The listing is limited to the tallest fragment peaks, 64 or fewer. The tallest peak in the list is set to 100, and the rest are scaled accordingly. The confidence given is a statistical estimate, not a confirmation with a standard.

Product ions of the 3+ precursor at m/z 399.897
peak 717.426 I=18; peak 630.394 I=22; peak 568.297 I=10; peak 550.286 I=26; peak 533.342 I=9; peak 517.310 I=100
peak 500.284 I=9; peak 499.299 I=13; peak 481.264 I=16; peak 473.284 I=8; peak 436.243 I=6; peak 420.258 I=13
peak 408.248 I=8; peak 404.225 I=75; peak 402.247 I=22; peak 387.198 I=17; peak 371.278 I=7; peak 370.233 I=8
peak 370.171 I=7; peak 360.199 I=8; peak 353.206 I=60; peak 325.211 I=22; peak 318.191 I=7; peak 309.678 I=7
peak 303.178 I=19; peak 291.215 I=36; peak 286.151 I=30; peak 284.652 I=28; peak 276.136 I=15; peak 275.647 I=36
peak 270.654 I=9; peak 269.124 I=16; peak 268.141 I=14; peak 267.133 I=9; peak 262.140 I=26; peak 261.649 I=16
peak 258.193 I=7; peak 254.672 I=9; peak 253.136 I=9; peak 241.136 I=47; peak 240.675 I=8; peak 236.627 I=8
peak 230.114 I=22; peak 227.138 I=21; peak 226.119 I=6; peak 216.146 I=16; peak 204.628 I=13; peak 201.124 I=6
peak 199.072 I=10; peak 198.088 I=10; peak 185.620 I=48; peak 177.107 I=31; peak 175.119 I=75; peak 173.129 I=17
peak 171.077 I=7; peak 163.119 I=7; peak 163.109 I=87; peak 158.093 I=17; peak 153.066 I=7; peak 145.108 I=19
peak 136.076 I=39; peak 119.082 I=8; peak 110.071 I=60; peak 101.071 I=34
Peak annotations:
101.071 → imm. Q
110.071 → imm. H
145.108 → cleaved tag
158.093 → y1-NH3
173.129 → int. SI-CO
175.119 → y1
177.107 → b2 2+
201.124 → int. SI
216.146 → b1
230.114 → int. TQ
241.136 → b3 2+
275.647 → b4-H2O 2+
276.136 → b4-NH3 2+
284.652 → b4 2+
286.151 → y2-NH3
303.178 → y2
325.211 → a2
353.206 → b2
387.198 → y3-NH3
404.225 → y3
481.264 → b3
499.299 → y4-H2O
500.284 → y4-NH3
517.310 → y4
550.286 → b4-H2O
568.297 → b4
630.394 → y5
717.426 → y6
Call: [iTRAQ4plex]-AHQSILTQR (confidence 0.99)
Modifications: an iTRAQ 4-plex tag on the N-terminus
Molecular formula: C48[13C]3H88N17[15N]O15
Share of listed intensity explained: 61%
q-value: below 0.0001
From protein: B box and SPRY domain-containing protein (Bspry, Q80YW5)
Location: 187-195
Observed mass: 1196.669 Da
Order taken from the database: none

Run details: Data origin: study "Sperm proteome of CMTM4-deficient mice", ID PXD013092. Sample from Mus musculus. Experimental condition: material: sperm; itraq mix: Cmtm4 knockout and wild type. Cleaved with trypsin. Instrument | Q Exactive.